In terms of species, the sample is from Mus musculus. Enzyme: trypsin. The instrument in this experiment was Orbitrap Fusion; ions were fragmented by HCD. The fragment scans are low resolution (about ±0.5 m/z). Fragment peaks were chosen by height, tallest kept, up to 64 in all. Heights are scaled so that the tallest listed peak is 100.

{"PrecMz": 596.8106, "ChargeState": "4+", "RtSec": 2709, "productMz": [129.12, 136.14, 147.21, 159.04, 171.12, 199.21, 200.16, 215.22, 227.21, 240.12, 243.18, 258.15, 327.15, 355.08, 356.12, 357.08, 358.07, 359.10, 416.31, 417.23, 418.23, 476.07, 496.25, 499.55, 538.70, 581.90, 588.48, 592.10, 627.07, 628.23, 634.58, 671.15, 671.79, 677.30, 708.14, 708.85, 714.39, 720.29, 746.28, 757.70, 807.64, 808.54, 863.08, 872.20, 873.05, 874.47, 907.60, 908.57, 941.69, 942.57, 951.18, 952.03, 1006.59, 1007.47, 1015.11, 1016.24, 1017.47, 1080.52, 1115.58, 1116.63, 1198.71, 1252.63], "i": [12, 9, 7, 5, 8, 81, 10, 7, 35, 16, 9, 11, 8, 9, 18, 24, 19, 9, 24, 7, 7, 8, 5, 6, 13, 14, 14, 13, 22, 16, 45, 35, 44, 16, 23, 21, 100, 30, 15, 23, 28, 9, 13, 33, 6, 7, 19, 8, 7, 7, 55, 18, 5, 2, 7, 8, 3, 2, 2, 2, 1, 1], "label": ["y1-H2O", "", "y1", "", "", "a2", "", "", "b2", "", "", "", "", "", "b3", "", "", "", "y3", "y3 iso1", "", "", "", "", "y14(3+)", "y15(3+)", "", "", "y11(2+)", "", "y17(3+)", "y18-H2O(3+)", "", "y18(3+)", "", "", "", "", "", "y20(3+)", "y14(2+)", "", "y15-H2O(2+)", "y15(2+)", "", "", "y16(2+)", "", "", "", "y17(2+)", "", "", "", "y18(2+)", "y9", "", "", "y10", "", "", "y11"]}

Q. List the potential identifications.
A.
  LLEQSAETFLHVSHSSSDIRK [very high, 99%]